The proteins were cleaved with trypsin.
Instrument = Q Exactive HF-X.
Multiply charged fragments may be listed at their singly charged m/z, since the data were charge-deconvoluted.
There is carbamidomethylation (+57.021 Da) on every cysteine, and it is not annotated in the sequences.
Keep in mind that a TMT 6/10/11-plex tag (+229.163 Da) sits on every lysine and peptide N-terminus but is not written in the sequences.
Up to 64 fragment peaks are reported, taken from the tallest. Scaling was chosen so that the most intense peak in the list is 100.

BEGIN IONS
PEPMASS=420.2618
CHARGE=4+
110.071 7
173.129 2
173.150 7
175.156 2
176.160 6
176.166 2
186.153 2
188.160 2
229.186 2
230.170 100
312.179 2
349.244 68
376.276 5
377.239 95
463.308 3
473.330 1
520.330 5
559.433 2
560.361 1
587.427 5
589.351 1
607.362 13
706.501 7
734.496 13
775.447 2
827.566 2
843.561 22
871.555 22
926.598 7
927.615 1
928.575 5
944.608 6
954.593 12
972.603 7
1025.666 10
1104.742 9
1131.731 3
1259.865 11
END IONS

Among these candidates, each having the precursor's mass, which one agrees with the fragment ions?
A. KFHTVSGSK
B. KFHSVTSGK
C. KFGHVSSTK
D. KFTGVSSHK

KFHTVSGSK, option A. Matched ions (b and y): 8 for A, 5 for B, 4 for C and 3 for D.

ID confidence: 99%
Marked peaks:
| m/z | ion |
|---|---|
| 376.276 | y1 |
| 463.308 | y2 |
| 520.330 | y3 |
| 607.362 | y4 |
| 587.427 | b1 |
| 734.496 | b2 |
| 871.555 | b3 |
| 972.603 | b4 |
| 589.351 | y4-18 |
| 954.593 | b4-18 |
| 559.433 | a1 |
| 706.501 | a2 |
| 843.561 | a3 |
| 944.608 | a4 |
| 110.071 | H immonium |
| 230.170 | whole tag |